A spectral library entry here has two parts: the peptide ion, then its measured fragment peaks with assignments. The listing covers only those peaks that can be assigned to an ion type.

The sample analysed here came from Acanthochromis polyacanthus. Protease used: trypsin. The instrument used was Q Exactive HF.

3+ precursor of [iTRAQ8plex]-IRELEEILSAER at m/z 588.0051
	102.055 ... 32 imm E
	112.087 ... 17 imm R-NH3
	158.093 ... 18 y1-NH3
	159.077 ... 5 SA internal
	175.119 ... 100 y1
	183.112 ... 4 LS-H2O internal
	201.123 ... 4 LS internal
	215.139 ... 6 EL-CO internal
	241.082 ... 3 EE-H2O internal
	243.134 ... 8 EL internal
	259.092 ... 8 EE internal
	287.134 ... 8 y2-NH3
	305.209 ... 12 cleaved tag
	375.196 ... 9 y3
	418.293 ... 19 b1
	462.230 ... 37 y4
	537.807 ... 10 b6^2
	575.314 ... 40 y5
	594.345 ... 6 b7^2
	686.412 ... 14 b3-NH3
	688.398 ... 20 y6
	817.441 ... 20 y7
	946.479 ... 10 y8
	1046.607 ... 4 a6
	1057.589 ... 3 b6-NH3
	1074.603 ... 19 b6
	1187.686 ... 4 b7
Estimated probability: 0.99